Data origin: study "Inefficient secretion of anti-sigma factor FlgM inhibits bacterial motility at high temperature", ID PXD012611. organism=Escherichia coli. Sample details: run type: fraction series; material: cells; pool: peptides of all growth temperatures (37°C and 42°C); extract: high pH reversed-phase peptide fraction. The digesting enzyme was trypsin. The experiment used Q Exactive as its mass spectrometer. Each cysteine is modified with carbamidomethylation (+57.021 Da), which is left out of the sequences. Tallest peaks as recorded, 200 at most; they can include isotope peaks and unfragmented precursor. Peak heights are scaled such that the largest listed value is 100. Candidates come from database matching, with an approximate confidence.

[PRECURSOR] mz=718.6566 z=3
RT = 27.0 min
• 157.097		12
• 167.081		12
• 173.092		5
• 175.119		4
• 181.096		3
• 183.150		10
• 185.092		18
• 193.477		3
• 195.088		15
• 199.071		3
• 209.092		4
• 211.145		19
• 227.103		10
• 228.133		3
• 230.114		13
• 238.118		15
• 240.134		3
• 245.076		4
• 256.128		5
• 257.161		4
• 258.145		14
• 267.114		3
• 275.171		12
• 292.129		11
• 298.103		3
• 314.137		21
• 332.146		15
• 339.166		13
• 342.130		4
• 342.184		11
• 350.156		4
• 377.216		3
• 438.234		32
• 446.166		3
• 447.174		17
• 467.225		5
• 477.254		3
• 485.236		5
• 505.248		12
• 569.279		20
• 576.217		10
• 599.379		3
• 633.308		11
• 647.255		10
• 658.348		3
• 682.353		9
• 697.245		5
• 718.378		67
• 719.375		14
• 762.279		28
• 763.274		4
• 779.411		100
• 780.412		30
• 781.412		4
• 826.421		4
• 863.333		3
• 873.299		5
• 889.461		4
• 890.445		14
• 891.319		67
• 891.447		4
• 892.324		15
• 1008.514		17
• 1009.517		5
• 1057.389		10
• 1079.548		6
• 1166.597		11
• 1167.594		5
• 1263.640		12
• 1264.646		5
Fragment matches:
ion	m/z
y2+	275.17
y3+	438.23
y4+	569.28
y5+	682.35
y6+	779.41
y8+	1008.51
y9+	1079.55
y10+	1166.60
y11+	1263.64
b2+	195.09
b3+	332.15
b4+	447.17
b5+	576.22
b6+	647.26
b7+	762.28
b8+	891.32
b8++	446.17
y2-H2O+	257.16
y2-NH3+	258.15
y7-NH3+	890.45
b3-H2O+	314.14
b8-H2O+	873.30
b10-H2O+	1057.39
internal PS-CO	157.10
internal PS-H2O	167.08
internal AT	173.09
internal PL-CO	183.15
internal PS	185.09
internal EP-H2O	209.09
internal PL	211.15
internal EP	227.10
internal TQ	230.11
internal PSA-H2O	238.12
internal N(+0.98)E	245.08
internal PSA	256.13
internal YQ	292.13
internal DEP	342.13
internal PLM	342.18
internal PSATQ	485.24
internal PLMY	505.25
internal PLMYQ	633.31
y6+ iso1	780.41
y6+ iso2	781.41
y7-NH3+ iso1	891.45
b8+ iso1	892.32
y8+ iso1	1009.52
y10+ iso1	1167.59
y11+ iso1	1264.65
Plausible peptides:
1) HGHN(+0.98)EADEPSATQPLMYQK [very strong, 99%]
Modified residues: deamidation on N4
Formula: C91H136N26O33S
Precursor error: -0.2 ppm
Explained intensity: 82%
Bond coverage: 15 of 18
Protein: 2-oxoglutarate dehydrogenase E1 component (sucA, P0AFG5)
Location: 458-476
Neutral mass: 2152.948 Da